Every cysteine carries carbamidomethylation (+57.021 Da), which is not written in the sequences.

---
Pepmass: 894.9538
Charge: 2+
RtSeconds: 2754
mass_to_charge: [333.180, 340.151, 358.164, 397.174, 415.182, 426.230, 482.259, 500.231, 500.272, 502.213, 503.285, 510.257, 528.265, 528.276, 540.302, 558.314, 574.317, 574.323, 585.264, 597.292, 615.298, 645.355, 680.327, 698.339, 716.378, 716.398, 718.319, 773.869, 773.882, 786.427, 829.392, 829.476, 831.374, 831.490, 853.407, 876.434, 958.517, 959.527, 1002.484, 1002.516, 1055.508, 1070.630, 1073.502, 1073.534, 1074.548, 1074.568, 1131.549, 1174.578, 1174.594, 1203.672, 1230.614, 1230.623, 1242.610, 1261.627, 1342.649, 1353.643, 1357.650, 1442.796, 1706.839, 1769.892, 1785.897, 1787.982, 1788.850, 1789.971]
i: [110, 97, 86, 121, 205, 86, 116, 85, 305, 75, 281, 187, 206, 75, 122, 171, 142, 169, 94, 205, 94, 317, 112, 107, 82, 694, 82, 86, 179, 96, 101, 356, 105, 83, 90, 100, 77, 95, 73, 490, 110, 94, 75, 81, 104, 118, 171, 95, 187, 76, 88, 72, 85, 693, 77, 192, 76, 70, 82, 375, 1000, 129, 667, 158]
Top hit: ELDGLSTDEIAAAAVDAK (high)
Mods: none; Calculated mass: 1787.8789 Da; Precursor error: +7.9 ppm; Matched intensity: 46%; Bond coverage: 14 of 17; Measured neutral mass: 1787.893 Da; Order not fixed by the main ion series: E1-L2, D16-K18
Ion assignments: 333.180 is y3 | 503.285 is y5 | 574.317 is y6 | 645.355 is y7 | 716.398 is y8 | 829.476 is y9 | 958.517 is y10 | 1073.534 is y11 | 1174.594 is y12 | 1261.627 is y13 | 716.378 is y15(2+) | 773.882 is y16(2+) | 358.164 is b3 | 415.182 is b4 | 528.265 is b5 | 615.298 is b6 | 831.374 is b8 | 1073.502 is b10 | 1357.650 is b14 | 528.276 is y11-H2O(2+) | 340.151 is b3-H2O | 397.174 is b4-H2O | 510.257 is b5-H2O | 597.292 is b6-H2O | 698.339 is b7-H2O | 500.272 is a5

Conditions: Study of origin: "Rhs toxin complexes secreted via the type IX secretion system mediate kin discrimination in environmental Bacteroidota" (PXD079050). Taxon: Chryseobacterium nematophagum. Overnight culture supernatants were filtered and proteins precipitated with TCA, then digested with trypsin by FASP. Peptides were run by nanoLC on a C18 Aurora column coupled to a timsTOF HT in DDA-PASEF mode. The sample: material: culture supernatant (secreted proteins); time: overnight culture; extract: TCA precipitation. For digestion, trypsin was used. MS instrument: timsTOF HT.